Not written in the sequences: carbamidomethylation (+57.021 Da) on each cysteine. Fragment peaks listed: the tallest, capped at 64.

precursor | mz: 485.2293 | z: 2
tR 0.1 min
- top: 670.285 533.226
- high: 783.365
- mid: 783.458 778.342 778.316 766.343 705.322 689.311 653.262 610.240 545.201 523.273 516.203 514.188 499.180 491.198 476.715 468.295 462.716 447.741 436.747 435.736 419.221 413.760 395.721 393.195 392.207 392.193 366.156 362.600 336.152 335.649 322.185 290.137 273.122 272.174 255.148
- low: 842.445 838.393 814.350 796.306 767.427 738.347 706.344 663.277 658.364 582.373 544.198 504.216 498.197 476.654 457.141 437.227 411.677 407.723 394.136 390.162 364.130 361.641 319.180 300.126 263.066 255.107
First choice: WLHNEDR
Confidence in the match: 75%
Observed mass: 968.444 Da
Marked peaks:
a2	272.174
y2-NH3	273.122
y5++	335.649
y6++	392.193
b3-H2O	419.221
b3	437.227
precursor-NH3++	476.715
y4-NH3	516.203
y4	533.226
y5-NH3	653.262
b5-NH3	663.277
y5	670.285
y6-NH3	766.343
b6-NH3	778.316
y6	783.365

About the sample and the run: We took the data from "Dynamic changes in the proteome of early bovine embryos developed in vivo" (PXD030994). The sample under study is from Bos taurus. Recorded for this sample: strain: Holstein (donor dams); material: pooled embryos; setting: developed in vivo; time: 8-12 cell stage. Cleavage enzyme: trypsin. The experiment used timsTOF Pro as its mass spectrometer.